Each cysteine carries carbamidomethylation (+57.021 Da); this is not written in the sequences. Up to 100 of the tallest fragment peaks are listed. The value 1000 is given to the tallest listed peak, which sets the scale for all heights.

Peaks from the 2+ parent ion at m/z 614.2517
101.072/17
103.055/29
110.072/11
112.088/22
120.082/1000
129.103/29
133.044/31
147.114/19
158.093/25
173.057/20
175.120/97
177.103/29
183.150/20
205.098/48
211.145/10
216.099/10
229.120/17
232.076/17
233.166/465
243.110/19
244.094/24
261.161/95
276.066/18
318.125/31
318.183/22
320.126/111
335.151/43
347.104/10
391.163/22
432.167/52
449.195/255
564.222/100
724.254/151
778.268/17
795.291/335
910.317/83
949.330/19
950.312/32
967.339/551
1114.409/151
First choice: IFGDACDNCR
ID confidence: 0.99
Mods: only the fixed ones
Molecular formula: C48H74N16O18S2
Mass error: +6.5 ppm
Share of listed intensity explained: 96%
Backbone bonds with an ion: 9 of 9
From protein: Thrombospondin-4 (THBS4, F7E0P3)
Specificity: one end was not made by the enzyme
Order taken from the database: none
Fragment ions: imm(F) (120.082); y8 (967.339); a2 (233.166); y6 (795.291); y3 (449.195); y5 (724.254); y9 (1114.409); int. FGD (320.126); y4 (564.222); y1 (175.120); b2 (261.161); y7 (910.317); y3-NH3 (432.167); int. FG (205.098); y2 (335.151); y8-NH3 (950.312); y2-NH3 (318.125); imm(C(cam)) (133.044); int. FG-CO (177.103); y1-NH3 (158.093); int. GDA (244.094); imm(R-NH3) (112.088); b3 (318.183); int. FGDA (391.163); int. GD (173.057); y8-H2O (949.330); int. CD (276.066); y6-NH3 (778.268); int. AC (232.076); int. DAC (347.104)

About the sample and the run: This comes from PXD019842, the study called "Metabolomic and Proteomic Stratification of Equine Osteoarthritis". The sample derives from Equus caballus. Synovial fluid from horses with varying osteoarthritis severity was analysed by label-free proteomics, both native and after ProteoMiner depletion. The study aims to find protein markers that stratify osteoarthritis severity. The sample: material: synovial fluid; extract: ProteoMiner depleted. Protein digestion was performed with trypsin. The data come from Q Exactive.